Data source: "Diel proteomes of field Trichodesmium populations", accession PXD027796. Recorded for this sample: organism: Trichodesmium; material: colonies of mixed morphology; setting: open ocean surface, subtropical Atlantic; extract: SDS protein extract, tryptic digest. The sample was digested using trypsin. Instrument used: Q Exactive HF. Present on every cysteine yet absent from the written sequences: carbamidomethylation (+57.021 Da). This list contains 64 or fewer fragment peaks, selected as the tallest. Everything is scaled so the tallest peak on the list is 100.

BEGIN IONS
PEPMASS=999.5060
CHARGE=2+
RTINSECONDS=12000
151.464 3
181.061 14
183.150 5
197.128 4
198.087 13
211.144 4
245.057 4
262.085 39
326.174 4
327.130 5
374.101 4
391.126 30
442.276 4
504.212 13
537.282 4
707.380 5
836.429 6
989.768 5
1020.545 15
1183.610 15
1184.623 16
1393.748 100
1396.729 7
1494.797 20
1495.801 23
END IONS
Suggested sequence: NM[Oxidation]ELTPIYAIEAVGSFAR, very high
Calculated mass: 1996.9928 Da | Intensity explained: 89% | Bond coverage: 9 of 17 | Neutral mass: 1996.997 Da
Peaks accounted for:
537.28 y5
707.38 y7
836.43 y8
1020.55 y10
1183.61 y11
1393.75 y13
1494.80 y14
262.09 b2
391.13 b3
504.21 b4
198.09 b2-CH4SO
245.06 b2-NH3
327.13 b3-CH4SO
374.10 b3-NH3
183.15 internal PI-CO
211.14 internal PI
1184.62 y11 M+1
1495.80 y14 M+1